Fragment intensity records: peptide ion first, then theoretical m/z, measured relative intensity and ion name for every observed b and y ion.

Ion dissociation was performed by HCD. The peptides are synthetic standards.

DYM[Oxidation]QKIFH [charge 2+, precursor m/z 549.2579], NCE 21
- (156.077,10000) y(1)
- (491.744,9800) y(7)^2
- (410.213,5098) y(6)^2
- (942.439,5000) b(7)
- (303.145,3301) y(2)
- (795.371,2100) b(6)
- (416.229,1600) y(3)
- (672.383,1600) y(5)
- (544.324,1500) y(4)
- (819.418,1500) y(6)
- (426.133,1000) b(3)
- (554.192,800) b(4)
- (279.098,700) b(2)
- (682.286,500) b(5)

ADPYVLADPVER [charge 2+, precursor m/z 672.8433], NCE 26
- (579.811,10000) y(10)^2
- (799.431,7500) y(7)
- (686.347,5200) y(6)
- (500.283,4299) y(4)
- (898.499,3501) y(8)
- (546.256,3401) b(5)
- (615.310,2500) y(5)
- (659.340,2200) b(6)
- (447.187,1700) b(4)
- (284.124,900) b(3)
- (1061.563,800) y(9)
- (175.119,700) y(1)
- (730.377,700) b(7)
- (1158.615,400) y(10)
- (187.071,300) b(2)
- (637.325,200) y(11)^2
- (845.404,100) b(8)

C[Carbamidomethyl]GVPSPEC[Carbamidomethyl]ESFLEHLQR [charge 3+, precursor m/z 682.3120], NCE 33
- (772.862,10000) y(12)^2
- (218.059,8901) b(2)
- (317.128,8398) b(3)
- (864.904,5200) y(14)^2
- (682.363,3899) y(5)
- (816.378,2700) y(13)^2
- (553.320,2500) y(4)
- (1029.548,1899) y(8)
- (175.119,1801) y(1)
- (795.447,1500) y(6)
- (659.814,1300) y(10)^2
- (303.178,1200) y(2)
- (416.262,1200) y(3)
- (1318.621,1200) y(10)
- (942.516,1000) y(7)
- (1158.590,900) y(9)
- (1544.716,600) y(12)
- (724.335,500) y(11)^2
- (277.164,300) y(4)^2
- (1447.663,300) y(11)
- (515.277,200) y(8)^2
- (414.181,100) b(4)
- (914.438,100) y(15)^2

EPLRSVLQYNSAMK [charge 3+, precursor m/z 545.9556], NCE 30
- (713.329,10000) y(6)
- (841.387,5493) y(7)
- (550.265,3662) y(5)
- (954.471,2534) y(8)
- (436.222,1971) y(4)
- (278.153,1691) y(2)
- (147.113,1549) y(1)
- (705.382,1409) y(12)^2
- (349.190,986) y(3)
- (682.388,563) b(6)
- (795.472,563) b(7)
- (648.840,282) y(11)^2
- (753.909,282) y(13)^2
- (357.168,141) y(6)^2
- (477.739,141) y(8)^2

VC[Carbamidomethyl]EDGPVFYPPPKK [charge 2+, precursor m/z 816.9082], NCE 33
- (566.366,10000) y(5)
- (469.313,3799) y(4)
- (260.106,3101) b(2)
- (1129.641,1700) y(10)
- (729.429,1500) y(6)
- (372.261,1400) y(3)
- (1373.710,1200) y(12)
- (1072.619,1100) y(9)
- (1244.667,1100) y(11)
- (876.498,800) y(7)
- (767.374,700) y(13)^2
- (389.149,600) b(3)
- (147.113,500) y(1)
- (504.176,400) b(4)
- (275.208,300) y(2)
- (565.324,300) y(10)^2
- (757.319,300) b(7)
- (561.197,200) b(5)
- (658.250,200) b(6)
- (1067.450,200) b(9)
- (536.813,100) y(9)^2
- (622.837,100) y(11)^2
- (975.566,100) y(8)

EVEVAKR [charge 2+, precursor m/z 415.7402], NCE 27
- (602.362,10000) y(5)
- (374.251,5698) y(3)
- (473.319,4199) y(4)
- (301.685,2600) y(5)^2
- (175.119,2500) y(1)
- (229.118,1801) b(2)
- (303.214,1300) y(2)
- (351.219,1100) y(6)^2
- (237.163,300) y(4)^2
- (358.161,300) b(3)

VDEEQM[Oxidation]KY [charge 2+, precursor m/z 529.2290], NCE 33
- (958.382,10000) y(7)
- (215.103,6533) b(2)
- (843.355,5200) y(6)
- (310.176,3601) y(2)
- (457.212,3201) y(3)
- (182.081,2800) y(1)
- (714.313,2267) y(5)
- (585.270,1733) y(4)
- (344.145,1067) b(3)
- (876.377,1067) b(7)

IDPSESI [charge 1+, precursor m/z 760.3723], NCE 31
- (532.261,10000) y(5)
- (542.246,1400) b(5)
- (629.278,1300) b(6)
- (348.177,800) y(3)
- (219.134,700) y(2)
- (132.102,600) y(1)
- (229.118,600) b(2)
- (435.209,600) y(4)
- (647.288,500) y(6)
- (326.171,300) b(3)
- (413.203,300) b(4)

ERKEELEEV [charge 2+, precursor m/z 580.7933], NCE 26
- (522.254,10000) b(8)^2
- (914.458,7202) b(7)
- (785.415,3401) b(6)
- (457.733,3000) b(7)^2
- (247.129,1700) y(2)
- (672.331,1700) b(5)
- (1043.500,1700) b(8)
- (118.086,1200) y(1)
- (516.272,1200) y(8)^2
- (543.289,800) b(4)
- (376.171,600) y(3)
- (393.211,500) b(6)^2
- (414.246,500) b(3)
- (336.669,300) b(5)^2

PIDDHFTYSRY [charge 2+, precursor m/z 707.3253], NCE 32
- (836.394,10000) y(6)
- (973.453,7822) y(7)
- (689.325,7690) y(5)
- (1203.506,7051) y(9)
- (441.198,3333) b(4)
- (1088.480,2820) y(8)
- (602.257,2693) y(9)^2
- (578.257,2435) b(5)
- (326.171,2179) b(3)
- (588.278,2179) y(4)
- (658.799,2179) y(10)^2
- (487.230,2051) y(7)^2
- (211.144,1794) b(2)
- (1316.591,1538) y(10)
- (425.214,1282) y(3)
- (616.788,1154) b(10)^2
- (544.743,897) y(8)^2
- (725.325,897) b(6)
- (182.081,641) y(1)
- (338.182,513) y(2)
- (826.373,385) b(7)

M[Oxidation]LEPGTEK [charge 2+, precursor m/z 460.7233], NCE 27
- (531.277,10000) y(5)
- (660.320,4600) y(6)
- (261.127,3501) b(2)
- (390.169,3301) b(3)
- (773.404,1300) y(7)
- (147.113,800) y(1)
- (434.225,500) y(4)
- (276.155,400) y(2)
- (266.142,300) y(5)^2

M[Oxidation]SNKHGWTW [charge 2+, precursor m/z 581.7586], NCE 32
- (306.145,10000) y(2)
- (205.097,8315) y(1)
- (479.714,4158) b(8)^2
- (857.372,3259) b(7)
- (671.293,2810) b(6)
- (429.190,2585) b(7)^2
- (508.241,2135) y(8)^2
- (235.075,1798) b(2)
- (686.305,1686) y(5)
- (1015.474,1461) y(8)
- (928.442,1349) y(7)
- (958.420,1349) b(8)
- (814.399,1124) y(6)
- (349.118,787) b(3)
- (477.213,674) b(4)
- (336.150,562) b(6)^2
- (614.271,562) b(5)
- (492.224,450) y(3)
- (464.725,337) y(7)^2

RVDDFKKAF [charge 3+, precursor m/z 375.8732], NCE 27
- (486.231,10000) b(4)
- (320.694,8198) y(5)^2
- (493.313,2800) y(4)
- (371.204,1899) b(3)
- (166.086,1600) y(1)
- (480.767,1400) b(8)^2
- (365.218,1000) y(3)
- (761.394,1000) b(6)
- (445.248,800) b(7)^2
- (378.208,600) y(6)^2
- (633.299,500) b(5)
- (256.177,300) b(2)
- (237.123,200) y(2)
- (247.160,200) y(4)^2